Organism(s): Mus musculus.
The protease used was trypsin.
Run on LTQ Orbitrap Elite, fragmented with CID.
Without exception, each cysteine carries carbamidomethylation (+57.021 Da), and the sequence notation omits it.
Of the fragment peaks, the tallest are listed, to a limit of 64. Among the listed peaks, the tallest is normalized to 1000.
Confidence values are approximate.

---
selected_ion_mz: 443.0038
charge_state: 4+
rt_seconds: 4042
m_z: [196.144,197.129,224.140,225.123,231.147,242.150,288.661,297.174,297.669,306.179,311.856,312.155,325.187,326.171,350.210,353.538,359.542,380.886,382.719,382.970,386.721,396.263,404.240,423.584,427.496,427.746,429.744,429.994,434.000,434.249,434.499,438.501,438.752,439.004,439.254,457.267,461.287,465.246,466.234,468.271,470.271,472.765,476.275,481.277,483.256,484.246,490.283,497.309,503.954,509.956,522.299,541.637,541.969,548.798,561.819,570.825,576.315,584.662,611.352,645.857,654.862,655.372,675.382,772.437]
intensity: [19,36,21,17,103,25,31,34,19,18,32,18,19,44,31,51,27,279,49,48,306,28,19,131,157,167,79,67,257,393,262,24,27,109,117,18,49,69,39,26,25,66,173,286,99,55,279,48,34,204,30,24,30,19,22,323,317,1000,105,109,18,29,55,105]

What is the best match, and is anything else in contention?
QLTGTKPVATPVDWKK (prob. 0.99)

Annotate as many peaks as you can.
- y3, 461.287
- y3^2, 231.147
- y4, 576.315
- y4^2, 288.661
- y5, 675.382
- y6, 772.437
- y6^2, 386.721
- y8^2, 472.765
- y9^2, 522.299
- y10^2, 570.825
- y10^3, 380.886
- y11^3, 423.584
- y12^3, 457.267
- y13^3, 476.275
- y14^3, 509.956
- y14^4, 382.719
- b2, 242.150
- b13^2, 654.862
- b15^3, 541.637
- y10-H2O^2, 561.819
- b2-H2O, 224.140
- b2-NH3, 225.123
- b3-H2O, 325.187
- b3-NH3, 326.171
- b5-H2O, 483.256
- b5-NH3, 484.246
- b6-H2O, 611.352
- b6-H2O^2, 306.179
- b8-H2O^2, 404.240
- b10-H2O^2, 490.283
- b13-H2O^2, 645.857
- prec-H2O^4, 438.501
- prec-NH3^4, 438.752
- internal-PV, 197.129
- internal-PVD, 312.155
- internal-KPVA, 396.263
- y14^4 iso1, 382.970
- b15^3 iso1, 541.969